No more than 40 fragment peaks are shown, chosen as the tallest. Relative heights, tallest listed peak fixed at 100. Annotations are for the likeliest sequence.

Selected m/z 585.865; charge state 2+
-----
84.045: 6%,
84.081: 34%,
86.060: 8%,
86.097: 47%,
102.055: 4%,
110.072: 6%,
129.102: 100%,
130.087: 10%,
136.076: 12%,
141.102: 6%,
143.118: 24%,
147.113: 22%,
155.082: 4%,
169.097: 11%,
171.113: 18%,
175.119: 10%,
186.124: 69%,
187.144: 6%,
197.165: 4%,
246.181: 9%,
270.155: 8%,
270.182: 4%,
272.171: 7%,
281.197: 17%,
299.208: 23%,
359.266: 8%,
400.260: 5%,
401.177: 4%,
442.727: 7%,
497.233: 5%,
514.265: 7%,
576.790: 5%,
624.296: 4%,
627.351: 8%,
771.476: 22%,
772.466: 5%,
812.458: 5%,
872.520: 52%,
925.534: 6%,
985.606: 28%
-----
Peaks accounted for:
147.113 y1 +K
246.181 y2 +V
359.266 y3 +L
771.476 y7
872.520 y8 +T
985.606 y9 +I
186.124 b2 +GK
299.208 b3 +I
400.260 b4 +T
812.458 b8
129.102 y1-H2O
130.087 y1-NH3
169.097 b2-NH3
281.197 b3-H2O
401.177 int(TGNQ)
84.045 imm(Q-NH3)
84.081 imm(K-NH3)
86.097 imm(L/I)
Hits:
* GKITGNQLLVK (99%)
Mods: none | Elemental formula: C52H95N15O15 | Intensity explained: 74% | Backbone bonds with an ion: 6 of 10 | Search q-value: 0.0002 | Measured neutral mass: 1169.715 Da

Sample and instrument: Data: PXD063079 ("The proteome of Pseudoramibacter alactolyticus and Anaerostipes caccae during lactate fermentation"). Species listed for the study: Anaerostipes caccae and Pseudoramibacter alactolyticus. Peptides were generated by digestion with trypsin. Instrument: Q Exactive (fragmentation by HCD).